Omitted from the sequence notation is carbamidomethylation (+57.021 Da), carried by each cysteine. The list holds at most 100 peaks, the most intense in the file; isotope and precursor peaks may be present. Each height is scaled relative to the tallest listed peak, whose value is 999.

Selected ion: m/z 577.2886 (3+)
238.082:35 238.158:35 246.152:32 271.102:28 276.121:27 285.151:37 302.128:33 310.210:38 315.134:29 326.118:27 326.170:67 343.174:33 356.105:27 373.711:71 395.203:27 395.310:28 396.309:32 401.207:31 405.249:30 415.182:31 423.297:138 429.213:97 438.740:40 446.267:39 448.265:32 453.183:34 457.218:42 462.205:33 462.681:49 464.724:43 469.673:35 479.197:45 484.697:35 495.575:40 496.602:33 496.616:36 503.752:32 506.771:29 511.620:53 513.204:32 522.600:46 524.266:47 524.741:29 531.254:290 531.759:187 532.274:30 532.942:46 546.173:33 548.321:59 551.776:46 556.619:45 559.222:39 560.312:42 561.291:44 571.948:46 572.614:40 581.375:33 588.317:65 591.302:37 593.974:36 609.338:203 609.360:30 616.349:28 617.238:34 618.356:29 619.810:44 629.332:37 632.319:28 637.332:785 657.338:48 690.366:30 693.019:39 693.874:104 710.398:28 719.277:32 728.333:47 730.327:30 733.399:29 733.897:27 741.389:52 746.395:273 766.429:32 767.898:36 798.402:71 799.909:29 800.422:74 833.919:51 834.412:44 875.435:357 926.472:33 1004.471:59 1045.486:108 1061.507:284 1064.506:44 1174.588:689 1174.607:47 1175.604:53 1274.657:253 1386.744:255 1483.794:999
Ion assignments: y13 at 1483.794; y11^2+ at 637.332; y10 at 1174.588; y7 at 875.435; y9^2+ at 531.254; y9 at 1061.507; y6 at 746.395; y12 at 1386.744; y5 at 609.338; y9^2+ isotope at 531.759; int PLVI at 423.297; y12^2+ at 693.874; y7-H2O^2+ at 429.213; int DPL at 326.170; y8 at 1004.471; b4 at 457.218; y4 at 446.267; y2 at 246.152; int PLVIGE at 609.360; y14^2+ at 799.909; y13-H2O^2+ at 733.399; b3-H2O at 326.118; y13-H2O^2+ isotope at 733.897
ID: MDPLVIGEEHYTVAR
Estimated confidence: firm
Other possibilities: none
Modifications: none
Monoisotopic mass: 1728.8505 Da
Mass error: -3.8 ppm
Intensity explained: 61%
Protein: ATP synthase subunit beta (atpD, Q9A2V9)
Order not shown by the fragments: T12-V13, A14-R15

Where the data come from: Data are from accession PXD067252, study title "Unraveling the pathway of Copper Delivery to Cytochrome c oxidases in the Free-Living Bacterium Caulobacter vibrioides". The sample was taken from Caulobacter vibrioides NA1000. Recorded for this sample: strain: NA1000; material: whole cells. The proteins underwent trypsin digestion. Data were collected on timsTOF Pro.